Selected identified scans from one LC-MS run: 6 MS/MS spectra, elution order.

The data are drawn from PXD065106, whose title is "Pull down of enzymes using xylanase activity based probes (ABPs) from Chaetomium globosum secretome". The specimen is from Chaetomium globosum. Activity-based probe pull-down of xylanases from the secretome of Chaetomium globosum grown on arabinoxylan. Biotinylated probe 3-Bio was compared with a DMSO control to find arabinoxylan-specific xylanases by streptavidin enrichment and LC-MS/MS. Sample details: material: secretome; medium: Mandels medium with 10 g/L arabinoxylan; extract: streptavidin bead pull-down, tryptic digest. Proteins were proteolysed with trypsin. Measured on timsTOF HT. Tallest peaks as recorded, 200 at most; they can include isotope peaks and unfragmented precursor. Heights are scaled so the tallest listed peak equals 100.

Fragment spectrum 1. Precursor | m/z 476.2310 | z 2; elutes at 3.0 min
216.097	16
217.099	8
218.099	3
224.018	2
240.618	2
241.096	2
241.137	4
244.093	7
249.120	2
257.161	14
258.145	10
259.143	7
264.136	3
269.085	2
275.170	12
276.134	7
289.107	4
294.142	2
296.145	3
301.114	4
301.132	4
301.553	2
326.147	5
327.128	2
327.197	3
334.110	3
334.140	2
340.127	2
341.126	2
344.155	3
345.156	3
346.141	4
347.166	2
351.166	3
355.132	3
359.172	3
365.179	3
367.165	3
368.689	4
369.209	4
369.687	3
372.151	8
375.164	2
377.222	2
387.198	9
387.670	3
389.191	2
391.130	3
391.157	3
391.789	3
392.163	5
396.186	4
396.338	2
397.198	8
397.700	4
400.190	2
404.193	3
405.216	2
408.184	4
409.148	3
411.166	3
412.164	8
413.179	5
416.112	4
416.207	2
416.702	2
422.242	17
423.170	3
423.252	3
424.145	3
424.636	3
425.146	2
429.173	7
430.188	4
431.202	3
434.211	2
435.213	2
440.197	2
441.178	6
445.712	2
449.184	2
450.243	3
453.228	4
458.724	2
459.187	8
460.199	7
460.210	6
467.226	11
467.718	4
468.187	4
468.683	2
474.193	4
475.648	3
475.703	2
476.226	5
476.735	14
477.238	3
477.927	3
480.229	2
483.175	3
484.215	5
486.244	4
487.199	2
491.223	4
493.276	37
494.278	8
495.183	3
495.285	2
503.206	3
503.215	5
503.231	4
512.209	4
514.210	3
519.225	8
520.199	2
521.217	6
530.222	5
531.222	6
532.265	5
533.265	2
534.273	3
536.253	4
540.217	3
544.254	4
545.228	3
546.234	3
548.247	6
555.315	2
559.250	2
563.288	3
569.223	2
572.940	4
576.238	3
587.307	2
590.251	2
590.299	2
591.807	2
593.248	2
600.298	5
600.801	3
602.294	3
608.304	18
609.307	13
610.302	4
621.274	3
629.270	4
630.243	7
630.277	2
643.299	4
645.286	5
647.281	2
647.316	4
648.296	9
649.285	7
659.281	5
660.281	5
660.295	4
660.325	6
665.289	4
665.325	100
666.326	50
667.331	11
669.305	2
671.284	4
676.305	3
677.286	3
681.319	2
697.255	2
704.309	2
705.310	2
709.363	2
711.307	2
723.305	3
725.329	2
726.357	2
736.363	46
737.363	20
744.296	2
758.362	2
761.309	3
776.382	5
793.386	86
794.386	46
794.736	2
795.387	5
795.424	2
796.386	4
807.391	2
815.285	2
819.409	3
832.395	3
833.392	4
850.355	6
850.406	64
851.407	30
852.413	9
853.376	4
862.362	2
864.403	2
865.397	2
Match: TGGAGDAFQK
Conf.: high
Modified residues: none
From protein: ATPase inhibitor, mitochondrial (CHGG_01453, Q2HEA1)
Residues whose order the peaks leave open: Q9-K10
Assigned peaks: 275.170 y2 +QK, 422.242 y3 +F, 493.276 y4 +A, 608.304 y5 +D, 665.325 y6 +G, 736.363 y7 +A, 368.689 y7²⁺, 793.386 y8 +G, 397.198 y8²⁺, 850.406 y9 +G, 216.097 b3 +TGG, 344.155 b5 +AG, 459.187 b6 +D, 530.222 b7 +A, 677.286 b8 +F, 257.161 y2-H2O, 258.145 y2-NH3, 405.216 y3-NH3, 590.299 y5-H2O, 296.145 y5-NH3²⁺, 647.316 y6-H2O, 648.296 y6-NH3, 832.395 y9-H2O, 833.392 y9-NH3, 416.702 y9-H2O²⁺, 326.147 b5-H2O, 441.178 b6-H2O, 512.209 b7-H2O, 659.281 b8-H2O, 467.226 prec-H2O²⁺, 467.718 prec-NH3²⁺, 244.093 int(AGD), 276.134 int(FQ), 301.114 int(GAGD), 334.140 int(DAF), 397.700 y8²⁺+i, 494.278 y4+i, 495.285 y4+2i, 609.307 y5+i, 666.326 y6+i, 667.331 y6+2i, 737.363 y7+i, 794.386 y8+i, 795.387 y8+2i, 796.386 y8+3i, 851.407 y9+i, 852.413 y9+2i

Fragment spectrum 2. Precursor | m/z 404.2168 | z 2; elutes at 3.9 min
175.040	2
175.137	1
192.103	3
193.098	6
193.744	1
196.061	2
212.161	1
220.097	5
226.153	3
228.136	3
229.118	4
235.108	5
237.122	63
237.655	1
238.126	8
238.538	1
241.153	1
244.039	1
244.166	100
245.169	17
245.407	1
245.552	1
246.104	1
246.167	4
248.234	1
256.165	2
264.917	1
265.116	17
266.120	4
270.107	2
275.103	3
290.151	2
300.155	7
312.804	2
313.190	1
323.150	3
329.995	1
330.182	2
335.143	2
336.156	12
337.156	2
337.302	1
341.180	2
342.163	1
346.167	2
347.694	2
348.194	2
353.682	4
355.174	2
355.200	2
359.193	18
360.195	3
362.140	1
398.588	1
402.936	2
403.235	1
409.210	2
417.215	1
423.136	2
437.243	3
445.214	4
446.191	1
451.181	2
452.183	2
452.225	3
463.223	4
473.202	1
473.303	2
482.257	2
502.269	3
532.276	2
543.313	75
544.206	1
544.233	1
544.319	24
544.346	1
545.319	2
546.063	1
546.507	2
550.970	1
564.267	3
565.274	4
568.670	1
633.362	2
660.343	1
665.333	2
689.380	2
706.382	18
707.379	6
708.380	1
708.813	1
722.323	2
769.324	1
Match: TYAIDPK
Conf.: fairly high
Modified residues: none
From protein: 1,3-beta-glucanosyltransferase (CHGG_07409, Q2GX95)
Residues whose order the peaks leave open: P6-K7
Assigned peaks: 244.166 y2 +PK, 359.193 y3 +D, 543.313 y5 +AI, 706.382 y6 +Y, 265.116 b2 +TY, 336.156 b3 +A, 564.267 b5 +ID, 341.180 y3-H2O, 342.163 y3-NH3, 237.122 a2, 229.118 int(ID), 235.108 int(YA), 300.155 int(AID), 348.194 int(YAI), 463.223 int(YAID), 238.126 a2+i, 245.169 y2+i, 266.120 b2+i, 360.195 y3+i, 544.319 y5+i, 545.319 y5+2i, 707.379 y6+i, 708.380 y6+2i

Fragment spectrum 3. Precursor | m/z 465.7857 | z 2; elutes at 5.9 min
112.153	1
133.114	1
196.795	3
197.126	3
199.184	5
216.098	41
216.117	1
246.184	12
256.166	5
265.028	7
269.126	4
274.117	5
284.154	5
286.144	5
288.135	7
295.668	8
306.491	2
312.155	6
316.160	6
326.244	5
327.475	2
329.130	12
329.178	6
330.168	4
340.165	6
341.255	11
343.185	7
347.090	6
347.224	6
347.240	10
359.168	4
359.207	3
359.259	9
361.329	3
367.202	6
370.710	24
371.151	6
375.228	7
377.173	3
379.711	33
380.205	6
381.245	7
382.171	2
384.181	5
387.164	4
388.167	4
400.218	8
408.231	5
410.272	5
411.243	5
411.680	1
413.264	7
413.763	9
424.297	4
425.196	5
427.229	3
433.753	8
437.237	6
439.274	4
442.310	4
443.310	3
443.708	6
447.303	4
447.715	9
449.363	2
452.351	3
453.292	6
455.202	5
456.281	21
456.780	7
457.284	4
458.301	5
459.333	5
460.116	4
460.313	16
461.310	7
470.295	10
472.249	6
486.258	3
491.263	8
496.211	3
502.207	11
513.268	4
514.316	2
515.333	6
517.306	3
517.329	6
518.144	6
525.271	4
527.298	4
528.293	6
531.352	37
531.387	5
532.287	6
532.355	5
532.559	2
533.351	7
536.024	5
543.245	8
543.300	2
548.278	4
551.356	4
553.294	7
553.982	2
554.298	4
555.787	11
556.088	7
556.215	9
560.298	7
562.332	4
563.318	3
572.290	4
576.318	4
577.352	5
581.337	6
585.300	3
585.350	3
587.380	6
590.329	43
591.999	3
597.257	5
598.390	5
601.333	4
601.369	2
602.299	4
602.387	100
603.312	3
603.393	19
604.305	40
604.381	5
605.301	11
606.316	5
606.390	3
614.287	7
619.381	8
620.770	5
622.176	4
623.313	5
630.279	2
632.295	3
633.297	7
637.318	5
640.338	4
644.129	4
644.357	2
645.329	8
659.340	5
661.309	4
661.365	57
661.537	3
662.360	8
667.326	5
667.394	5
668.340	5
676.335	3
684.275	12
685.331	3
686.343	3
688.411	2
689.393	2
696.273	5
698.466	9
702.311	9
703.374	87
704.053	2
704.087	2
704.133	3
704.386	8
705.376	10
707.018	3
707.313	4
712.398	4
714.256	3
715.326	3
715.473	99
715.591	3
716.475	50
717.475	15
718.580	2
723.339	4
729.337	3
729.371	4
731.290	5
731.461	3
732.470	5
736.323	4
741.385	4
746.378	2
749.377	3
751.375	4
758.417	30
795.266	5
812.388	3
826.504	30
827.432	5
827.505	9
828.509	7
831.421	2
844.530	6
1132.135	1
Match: SQLAALTVK
Conf.: high
Modified residues: none
From protein: GmrSD restriction endonucleases C-terminal domain-containing protein (CHGG_05436, Q2H7C9)
Residues whose order the peaks leave open: S1-Q2, V8-K9
Assigned peaks: 246.184 y2 +VK, 347.224 y3 +T, 460.313 y4 +L, 531.352 y5 +A, 602.387 y6 +A, 715.473 y7 +L, 216.098 b2 +SQ, 329.178 b3 +L, 400.218 b4 +A, 442.310 y4-H2O, 514.316 y5-NH3, 585.350 y6-NH3, 826.504 y8-NH3, 413.264 y8-H2O²⁺, 413.763 y8-NH3²⁺, 312.155 b3-NH3, 256.166 int(LAA), 532.355 y5+i, 603.393 y6+i, 716.475 y7+i, 717.475 y7+2i, 827.505 y8-NH3+i, 828.509 y8-NH3+2i

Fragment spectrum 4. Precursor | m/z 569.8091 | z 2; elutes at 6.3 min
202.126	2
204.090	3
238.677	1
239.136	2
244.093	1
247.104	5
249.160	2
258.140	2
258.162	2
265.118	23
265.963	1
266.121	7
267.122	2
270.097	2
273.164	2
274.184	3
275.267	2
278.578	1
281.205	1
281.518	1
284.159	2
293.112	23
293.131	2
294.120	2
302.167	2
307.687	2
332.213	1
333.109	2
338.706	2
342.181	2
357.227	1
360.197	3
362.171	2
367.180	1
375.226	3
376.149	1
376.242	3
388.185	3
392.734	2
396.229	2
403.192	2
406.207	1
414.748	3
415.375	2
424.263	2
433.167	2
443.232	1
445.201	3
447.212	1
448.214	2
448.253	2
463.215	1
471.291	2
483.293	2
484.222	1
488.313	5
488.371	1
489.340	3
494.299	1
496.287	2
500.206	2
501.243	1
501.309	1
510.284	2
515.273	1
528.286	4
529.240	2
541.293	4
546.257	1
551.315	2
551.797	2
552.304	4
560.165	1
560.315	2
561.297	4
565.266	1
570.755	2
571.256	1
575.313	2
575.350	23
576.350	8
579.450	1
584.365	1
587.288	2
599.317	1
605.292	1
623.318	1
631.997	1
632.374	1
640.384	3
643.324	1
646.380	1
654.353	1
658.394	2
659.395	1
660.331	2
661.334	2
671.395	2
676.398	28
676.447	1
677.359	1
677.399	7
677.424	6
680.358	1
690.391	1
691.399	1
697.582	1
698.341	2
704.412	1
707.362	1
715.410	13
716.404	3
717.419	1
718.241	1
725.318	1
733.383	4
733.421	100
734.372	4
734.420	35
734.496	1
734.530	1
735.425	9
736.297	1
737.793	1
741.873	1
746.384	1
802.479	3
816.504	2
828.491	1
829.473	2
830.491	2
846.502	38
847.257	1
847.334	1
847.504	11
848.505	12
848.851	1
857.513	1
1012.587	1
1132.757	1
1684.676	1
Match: EYIGTSLTVR
Conf.: high
Modified residues: none
From protein: Beta-xylanase (CHGG_10969, Q2GM35)
Residues whose order the peaks leave open: E1-Y2, L7-T8, V9-R10
Assigned peaks: 274.184 y2 +VR, 488.313 y4 +LT, 575.350 y5 +S, 676.398 y6 +T, 338.706 y6²⁺, 733.421 y7 +G, 846.502 y8 +I, 293.112 b2 +EY, 463.215 b4 +IG, 357.227 y3-H2O, 471.291 y4-NH3, 658.394 y6-H2O, 715.410 y7-H2O, 716.404 y7-NH3, 828.491 y8-H2O, 829.473 y8-NH3, 414.748 y8-H2O²⁺, 496.287 y9-H2O²⁺, 388.185 b3-H2O, 445.201 b4-H2O, 546.257 b5-H2O, 265.118 a2, 561.297 prec-NH3²⁺, 266.121 a2+i, 267.122 a2+2i, 576.350 y5+i, 659.395 y6-H2O+i, 677.399 y6+i, 734.420 y7+i, 735.425 y7+2i, 847.504 y8+i

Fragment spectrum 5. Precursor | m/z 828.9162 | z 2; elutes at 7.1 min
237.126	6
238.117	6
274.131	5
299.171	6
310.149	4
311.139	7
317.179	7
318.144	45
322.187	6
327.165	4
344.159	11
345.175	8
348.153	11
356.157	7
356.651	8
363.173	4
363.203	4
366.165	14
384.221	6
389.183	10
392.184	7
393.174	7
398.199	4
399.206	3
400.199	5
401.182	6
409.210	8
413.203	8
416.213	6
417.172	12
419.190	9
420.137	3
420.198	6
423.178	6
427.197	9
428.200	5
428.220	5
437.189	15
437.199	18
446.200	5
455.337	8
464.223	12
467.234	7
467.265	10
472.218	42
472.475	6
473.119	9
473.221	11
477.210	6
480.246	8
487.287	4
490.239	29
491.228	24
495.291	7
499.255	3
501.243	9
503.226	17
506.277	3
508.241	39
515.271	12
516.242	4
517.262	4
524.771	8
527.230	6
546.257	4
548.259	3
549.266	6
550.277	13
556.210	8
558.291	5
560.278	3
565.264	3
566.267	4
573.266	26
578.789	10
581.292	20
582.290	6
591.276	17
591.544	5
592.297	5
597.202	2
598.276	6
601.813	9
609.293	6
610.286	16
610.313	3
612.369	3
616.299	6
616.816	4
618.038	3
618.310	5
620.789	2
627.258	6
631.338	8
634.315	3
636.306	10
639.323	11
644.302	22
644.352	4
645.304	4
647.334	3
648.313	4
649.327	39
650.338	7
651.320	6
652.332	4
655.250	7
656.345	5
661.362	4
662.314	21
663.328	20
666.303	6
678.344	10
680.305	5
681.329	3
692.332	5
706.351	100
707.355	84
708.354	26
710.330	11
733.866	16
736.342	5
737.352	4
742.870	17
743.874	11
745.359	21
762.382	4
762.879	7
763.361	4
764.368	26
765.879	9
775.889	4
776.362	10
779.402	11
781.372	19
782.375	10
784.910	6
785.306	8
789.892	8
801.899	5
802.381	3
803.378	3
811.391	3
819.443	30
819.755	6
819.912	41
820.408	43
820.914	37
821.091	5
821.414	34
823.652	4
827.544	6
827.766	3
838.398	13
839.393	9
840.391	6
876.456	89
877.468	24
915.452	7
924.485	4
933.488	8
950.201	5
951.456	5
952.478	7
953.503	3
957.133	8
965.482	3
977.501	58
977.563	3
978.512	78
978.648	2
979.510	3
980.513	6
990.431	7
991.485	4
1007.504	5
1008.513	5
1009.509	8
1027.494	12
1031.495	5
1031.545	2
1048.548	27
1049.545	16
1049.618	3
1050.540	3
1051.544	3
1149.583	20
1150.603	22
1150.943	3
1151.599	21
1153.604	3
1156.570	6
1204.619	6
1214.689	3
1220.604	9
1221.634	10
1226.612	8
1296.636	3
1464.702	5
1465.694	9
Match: ATYTATATGIGPETFR
Conf.: high
Modified residues: none
From protein: alpha-1,2-Mannosidase (CHGG_09125, Q2GSC9)
Residues whose order the peaks leave open: A1-T2, Y3-T4, P12-T14, F15-R16
Assigned peaks: 322.187 y2 +FR, 649.327 y5 +PET, 706.351 y6 +G, 819.443 y7 +I, 876.456 y8 +G, 977.501 y9 +T, 1048.548 y10 +A, 524.771 y10²⁺, 1149.583 y11 +T, 1220.604 y12 +A, 742.870 y14²⁺ +YT, 437.199 b4, 508.241 b5 +A, 609.293 b6 +T, 781.372 b8 +AT, 838.398 b9 +G, 480.246 y9-H2O²⁺, 1031.495 y10-NH3, 601.813 y12-H2O²⁺, 652.332 y13-H2O²⁺, 733.866 y14-H2O²⁺, 318.144 b3-H2O, 419.190 b4-H2O, 490.239 b5-H2O, 591.276 b6-H2O, 662.314 b7-H2O, 763.361 b8-H2O, 1464.702 b15-H2O, 409.210 a4, 581.292 a6, 819.912 prec-H2O²⁺, 345.175 int(TATA), 348.153 int(TYT-H2O), 366.165 int(TYT), 582.290 a6+i, 707.355 y6+i, 708.354 y6+2i, 782.375 b8+i, 820.408 prec-H2O²⁺+i, 820.914 prec-H2O²⁺+2i, 821.414 prec-H2O²⁺+3i, 1049.545 y10+i, 1050.540 y10+2i, 1051.544 y10+3i, 1465.694 b15-H2O+i

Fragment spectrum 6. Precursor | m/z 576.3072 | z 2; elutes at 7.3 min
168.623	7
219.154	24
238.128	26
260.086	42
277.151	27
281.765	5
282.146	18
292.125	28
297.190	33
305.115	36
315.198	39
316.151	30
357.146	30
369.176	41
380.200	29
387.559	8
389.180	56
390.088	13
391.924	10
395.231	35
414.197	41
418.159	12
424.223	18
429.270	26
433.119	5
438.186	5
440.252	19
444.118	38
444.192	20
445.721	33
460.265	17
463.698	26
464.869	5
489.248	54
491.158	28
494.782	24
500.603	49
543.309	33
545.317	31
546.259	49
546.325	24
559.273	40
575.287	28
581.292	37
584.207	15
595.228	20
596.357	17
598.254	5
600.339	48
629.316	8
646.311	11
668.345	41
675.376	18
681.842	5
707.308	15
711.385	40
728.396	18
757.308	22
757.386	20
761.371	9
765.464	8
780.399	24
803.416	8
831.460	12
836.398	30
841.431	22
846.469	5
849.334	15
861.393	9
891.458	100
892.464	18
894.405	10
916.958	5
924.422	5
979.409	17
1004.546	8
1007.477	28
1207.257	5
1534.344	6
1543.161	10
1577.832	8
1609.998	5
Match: FLYQGLDPAK
Conf.: fairly high
Modified residues: none
From protein: Alpha-L-arabinofuranosidase (CHGG_03608, Q2H846)
Residues whose order the peaks leave open: L6-D7, P8-K10
Assigned peaks: 315.198 y3 +PAK, 543.309 y5 +LD, 600.339 y6 +G, 728.396 y7 +Q, 891.458 y8 +Y, 1004.546 y9 +L, 424.223 b3 +FLY, 297.190 y3-H2O, 892.464 y8+i